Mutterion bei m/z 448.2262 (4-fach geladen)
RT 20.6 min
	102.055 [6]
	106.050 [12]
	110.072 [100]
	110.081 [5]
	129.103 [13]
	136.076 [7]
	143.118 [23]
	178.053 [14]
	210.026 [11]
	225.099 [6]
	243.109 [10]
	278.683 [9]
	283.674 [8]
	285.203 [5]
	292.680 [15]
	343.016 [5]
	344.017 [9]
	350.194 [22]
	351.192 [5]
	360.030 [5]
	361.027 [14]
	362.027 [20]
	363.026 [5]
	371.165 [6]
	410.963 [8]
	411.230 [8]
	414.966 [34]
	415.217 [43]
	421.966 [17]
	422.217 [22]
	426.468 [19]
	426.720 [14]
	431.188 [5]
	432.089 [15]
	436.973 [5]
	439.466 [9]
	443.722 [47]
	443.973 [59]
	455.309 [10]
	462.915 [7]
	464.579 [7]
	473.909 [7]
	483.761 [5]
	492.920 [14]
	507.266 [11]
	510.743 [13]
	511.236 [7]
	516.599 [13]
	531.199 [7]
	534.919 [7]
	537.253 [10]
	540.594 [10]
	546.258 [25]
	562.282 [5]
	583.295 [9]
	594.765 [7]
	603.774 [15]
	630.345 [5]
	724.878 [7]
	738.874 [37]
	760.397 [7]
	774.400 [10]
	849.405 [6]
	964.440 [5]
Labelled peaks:
| m/z | ion |
|---|---|
| 106.050 | y1 +S |
| 243.109 | y2 +H |
| 371.165 | y4 +GA |
| 531.199 | y5 +C[+57.0215] |
| 510.743 | y9(2+) |
| 546.258 | y10(2+) +A |
| 603.774 | y11(2+) +D |
| 540.594 | y14(3+) +RKE |
| 455.309 | b4 |
| 292.680 | b5(2+) +E |
| 350.194 | b6(2+) +D |
| 630.345 | b11(2+) |
| 473.909 | b12(3+) +C[+57.0215] |
| 738.874 | b13(2+) +G |
| 492.920 | b13(3+) |
| 774.400 | b14(2+) +A |
| 516.599 | b14(3+) |
| 562.282 | b15(3+) +H |
| 225.099 | y2-H2O |
| 537.253 | y10-H2O(2+) |
| 594.765 | y11-H2O(2+) |
| 283.674 | b5-H2O(2+) |
| 483.761 | b9-NH3(2+) |
| 143.118 | a2 |
| 443.722 | prec-H2O(4+) |
| 443.973 | prec-NH3(4+) |
| 285.203 | internal RK |
| 102.055 | E immonium |
| 110.072 | H immonium |
| 136.076 | Y immonium |
Possible sequences:
#1 GLRKEDAGRYLC[+57.0215]GAHS [0.99]
Modifications: carbamidomethylation on C12
Molecular formula: C74H120N26O24S
Calculated mass: 1788.8690 Da
Mass error: +3.8 ppm
From protein: Polymeric immunoglobulin receptor (PIGR, P01833)
Location: 314-329
Order not fixed by the main ion series: G1-L2, R3-K4, G8-L11

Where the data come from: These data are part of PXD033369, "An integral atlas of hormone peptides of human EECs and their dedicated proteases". The sample is from Homo sapiens. Recorded for this sample: genotype: wild type. There was no protease digestion in this experiment. Instrument of acquisition: Orbitrap Exploris 480.